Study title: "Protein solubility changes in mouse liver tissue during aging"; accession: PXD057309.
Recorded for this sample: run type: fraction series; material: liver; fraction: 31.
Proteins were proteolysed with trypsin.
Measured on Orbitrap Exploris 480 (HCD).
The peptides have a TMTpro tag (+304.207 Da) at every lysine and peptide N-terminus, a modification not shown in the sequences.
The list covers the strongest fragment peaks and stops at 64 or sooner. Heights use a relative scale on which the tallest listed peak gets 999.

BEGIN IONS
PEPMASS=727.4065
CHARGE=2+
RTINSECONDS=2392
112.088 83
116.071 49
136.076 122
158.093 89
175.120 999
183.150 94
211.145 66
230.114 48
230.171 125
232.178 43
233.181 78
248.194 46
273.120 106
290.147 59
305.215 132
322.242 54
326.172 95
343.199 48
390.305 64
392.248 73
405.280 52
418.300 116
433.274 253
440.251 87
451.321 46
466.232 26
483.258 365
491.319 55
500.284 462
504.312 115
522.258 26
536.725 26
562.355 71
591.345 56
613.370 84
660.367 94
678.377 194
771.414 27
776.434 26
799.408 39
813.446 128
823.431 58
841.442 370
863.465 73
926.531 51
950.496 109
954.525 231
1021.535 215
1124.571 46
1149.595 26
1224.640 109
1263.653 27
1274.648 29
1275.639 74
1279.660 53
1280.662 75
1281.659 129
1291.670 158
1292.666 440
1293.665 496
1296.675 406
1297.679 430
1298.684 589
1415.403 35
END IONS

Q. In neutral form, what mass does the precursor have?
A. The neutral mass is 1452.798 Da, from (m/z − 1.00728) × 2.

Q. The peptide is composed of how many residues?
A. Peptide length = 10 residues.

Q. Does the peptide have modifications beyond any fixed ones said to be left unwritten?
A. No modification to report.

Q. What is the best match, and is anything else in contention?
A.
1. QASSYIPLDR - 0.99

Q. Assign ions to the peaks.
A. [(112.09, "Imm-R-NH3"), (136.08, "Imm-Y"), (158.09, "y(1)-NH3"), (175.12, "y(1)"), (183.15, "internal IP-CO"), (211.15, "internal IP"), (273.12, "y(2)-NH3"), (290.15, "y(2)"), (305.22, "tag ion"), (326.17, "internal PLD"), (405.28, "a(1)"), (433.27, "b(1)"), (483.26, "y(4)-NH3"), (500.28, "y(4)"), (504.31, "b(2)"), (591.35, "b(3)"), (613.37, "y(5)"), (660.37, "b(4)-H2O"), (678.38, "b(4)"), (776.43, "y(6)"), (813.45, "a(5)"), (823.43, "b(5)-H2O"), (841.44, "b(5)"), (863.47, "y(7)"), (926.53, "a(6)"), (950.50, "y(8)"), (954.53, "b(6)"), (1021.54, "y(9)")]